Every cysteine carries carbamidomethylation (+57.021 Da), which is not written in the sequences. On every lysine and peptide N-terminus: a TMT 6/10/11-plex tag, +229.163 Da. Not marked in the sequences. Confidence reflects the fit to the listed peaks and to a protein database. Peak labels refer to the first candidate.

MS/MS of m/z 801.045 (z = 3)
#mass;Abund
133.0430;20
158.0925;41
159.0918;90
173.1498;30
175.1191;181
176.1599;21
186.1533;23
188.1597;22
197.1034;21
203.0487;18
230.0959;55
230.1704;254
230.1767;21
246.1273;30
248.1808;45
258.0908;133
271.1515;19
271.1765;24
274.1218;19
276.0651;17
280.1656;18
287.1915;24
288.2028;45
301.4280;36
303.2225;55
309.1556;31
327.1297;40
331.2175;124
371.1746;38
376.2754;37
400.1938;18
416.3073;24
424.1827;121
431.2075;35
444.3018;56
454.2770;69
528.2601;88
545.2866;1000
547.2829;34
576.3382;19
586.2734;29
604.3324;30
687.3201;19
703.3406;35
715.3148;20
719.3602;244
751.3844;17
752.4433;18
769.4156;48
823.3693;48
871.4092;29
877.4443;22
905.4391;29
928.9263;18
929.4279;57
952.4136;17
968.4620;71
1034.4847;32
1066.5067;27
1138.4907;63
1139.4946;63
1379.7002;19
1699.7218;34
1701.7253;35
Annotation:
175.1191  y_1 +R
288.2028  y_2 +L
545.2866  y_4 +PC
871.4092  y_7 +PND
968.4620  y_8 +P
331.2175  b_1 +T
444.3018  b_2 +I
604.3324  b_3 +C
719.3602  b_4 +D
905.4391  b_5 +W
1034.4847  b_6 +E
928.9263  b_14²⁺
158.0925  y_1-NH3
271.1765  y_2-NH3
431.2075  y_3-NH3
528.2601  y_4-NH3
303.2225  a_1
416.3073  a_2
576.3382  a_3
877.4443  a_5
230.0959  internal-PC-CO
246.1273  internal-IC-CO
258.0908  internal-PC
271.1515  internal-GGR
274.1218  internal-IC
276.0651  internal-CD
309.1556  internal-PPN
327.1297  internal-PND
371.1746  internal-PCL
400.1938  internal-EGGR
424.1827  internal-PPND
133.0430  C(cam) immonium
159.0918  W immonium
230.1704  whole tag
Suggested sequence: TICDWEGGREPPNDPCLR, high, 99%
Modified residues: only the fixed ones; Formula: C98[13C]4H158N29[15N]O33S2; Cleavages seen: 11 of 17; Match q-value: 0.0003; Protein's organism: Mus musculus

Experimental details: The material is from Mus musculus. Sample details: run type: fraction series; material: hippocampus; time: 12 months of age; extract: RIPA-insoluble fraction (8 M urea, 2% SDS); tmt mix: wild type and N40K transgenic; fraction: 32. Protein digestion was performed with trypsin. How were the spectra acquired? On Q Exactive HF, using HCD.